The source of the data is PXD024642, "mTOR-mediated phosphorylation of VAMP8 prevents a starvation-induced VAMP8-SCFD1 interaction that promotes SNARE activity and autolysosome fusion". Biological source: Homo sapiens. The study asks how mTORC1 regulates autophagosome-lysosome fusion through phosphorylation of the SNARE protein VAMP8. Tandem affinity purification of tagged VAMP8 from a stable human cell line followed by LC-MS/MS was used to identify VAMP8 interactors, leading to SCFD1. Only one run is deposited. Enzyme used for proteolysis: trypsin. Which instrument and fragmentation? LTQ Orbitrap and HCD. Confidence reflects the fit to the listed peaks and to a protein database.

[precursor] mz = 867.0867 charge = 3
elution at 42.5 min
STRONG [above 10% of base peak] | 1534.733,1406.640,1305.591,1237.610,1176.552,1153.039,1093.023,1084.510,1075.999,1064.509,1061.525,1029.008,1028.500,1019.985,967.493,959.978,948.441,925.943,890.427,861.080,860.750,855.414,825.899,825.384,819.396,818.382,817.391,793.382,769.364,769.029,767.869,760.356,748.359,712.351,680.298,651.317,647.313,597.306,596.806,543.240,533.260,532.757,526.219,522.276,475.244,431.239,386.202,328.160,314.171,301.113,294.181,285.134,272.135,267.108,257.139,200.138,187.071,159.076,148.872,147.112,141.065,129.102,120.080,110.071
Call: GENLEHLRN[Deamidated]KTEDLEATSEHFK picked at isotope +1 (confidence 0.90)
PTMs: deamidation on N9 | Elemental formula: C110H172N32O41 | Theoretical neutral mass: 2597.2358 Da | Share of listed intensity explained: 87% | From protein: Vesicle-associated membrane protein 8 (VAMP8, Q9BV40) | Position in protein: 38-59 | Organism: Homo sapiens
Identified fragments:
* 110.07 = immonium H
* 861.08 = p-NH3+++
* 819.40 = y7
* 301.11 = b3
* 294.18 = y2
* 769.36 = b13++
* 1061.53 = y9
* 431.24 = y3
* 187.07 = b2
* 1064.51 = b9
* 948.44 = y8
* 748.36 = y6
* 1029.01 = y17++ isotope
* 1406.64 = y12
* 129.10 = y1-H2O
* 1084.51 = b19++
* 647.31 = y5
* 825.90 = b14++
* 285.13 = int HF
* 1176.55 = y10
* 1305.59 = y11
* 597.31 = b10++ isotope
* 159.08 = a2
* 533.26 = b9++ isotope
* 532.76 = b9++
* 1028.50 = y17++
* 596.81 = b10++
* 1076.00 = b19-NH3++
* 120.08 = immonium F
* 147.11 = y1
* 522.28 = int HLRN[Deamidated]
* 925.94 = b16++
* 267.11 = int EH
* 1534.73 = y13
* 890.43 = b15++
* 860.75 = p-H2O+++
* 793.38 = b7
* 767.87 = y13++
* 680.30 = b6
* 959.98 = y16++
* 760.36 = b13-H2O++
* 257.14 = int HF-CO
* 272.14 = int RN[Deamidated]
* 1093.02 = y18++
* 1153.04 = b20++
* 825.38 = y14++
* 475.24 = b8++
* 314.17 = int LEA
* 543.24 = b5
* 817.39 = b14-NH3++
* 1019.99 = b18++